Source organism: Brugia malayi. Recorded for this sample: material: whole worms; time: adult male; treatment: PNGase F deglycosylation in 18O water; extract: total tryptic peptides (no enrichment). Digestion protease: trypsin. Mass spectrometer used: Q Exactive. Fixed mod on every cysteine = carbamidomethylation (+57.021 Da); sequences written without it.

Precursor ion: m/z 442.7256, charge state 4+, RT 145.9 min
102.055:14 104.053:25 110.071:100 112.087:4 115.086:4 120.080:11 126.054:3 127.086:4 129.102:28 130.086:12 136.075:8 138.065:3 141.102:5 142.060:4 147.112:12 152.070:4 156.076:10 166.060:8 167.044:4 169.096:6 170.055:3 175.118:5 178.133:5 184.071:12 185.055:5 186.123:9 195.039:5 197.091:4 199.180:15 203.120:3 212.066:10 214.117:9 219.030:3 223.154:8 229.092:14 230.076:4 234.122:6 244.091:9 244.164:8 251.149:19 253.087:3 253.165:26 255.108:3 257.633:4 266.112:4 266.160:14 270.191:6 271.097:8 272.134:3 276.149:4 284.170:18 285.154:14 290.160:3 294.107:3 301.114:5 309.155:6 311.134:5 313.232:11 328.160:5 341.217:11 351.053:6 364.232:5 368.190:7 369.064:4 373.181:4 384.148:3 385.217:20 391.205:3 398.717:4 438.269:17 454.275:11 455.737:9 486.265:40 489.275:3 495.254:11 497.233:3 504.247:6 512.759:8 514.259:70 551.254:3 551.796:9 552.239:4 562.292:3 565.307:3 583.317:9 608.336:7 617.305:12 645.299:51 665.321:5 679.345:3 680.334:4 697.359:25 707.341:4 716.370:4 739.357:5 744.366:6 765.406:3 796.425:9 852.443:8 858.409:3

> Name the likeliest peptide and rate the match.
LRDEMVNNVNEGLHK [secure, 99%]

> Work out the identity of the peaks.
y1 (147.11) | y2 (284.17) | y4 (454.28) | y5 (583.32) | y6 (697.36) | y7 (796.43) | y7 2+ (398.72) | y8 2+ (455.74) | y9 2+ (512.76) | y10 2+ (562.29) | b2 (270.19) | b3 (385.22) | b4 (514.26) | b4 2+ (257.63) | b5 (645.30) | b6 (744.37) | b7 (858.41) | y1-H2O (129.10) | y1-NH3 (130.09) | y2-H2O (266.16) | y5-H2O (565.31) | y6-H2O (679.35) | y6-NH3 (680.33) | y9-NH3 2+ (504.25) | b2-NH3 (253.17) | b2-NH3 2+ (127.09) | b3-NH3 (368.19) | b4-NH3 (497.23) | a4 (486.27) | a5 (617.31) | a6 (716.37) | internal VN-CO (186.12) | internal VN (214.12) | internal LH-CO (223.15) | internal NN (229.09) | internal NE (244.09) | internal LH (251.15) | internal RD (272.13) | internal NEG (301.11) | internal VNN (328.16) | imm E (102.06) | imm M (104.05) | imm H (110.07) | imm R-NH3 (112.09)
Likely also present: LIIHIDGEPPPK, charge 3, m/z 443.59; its peaks: y2 (244.16) | y3 (341.22) | y4 (438.27) | y7 (739.36) | y8 (852.44)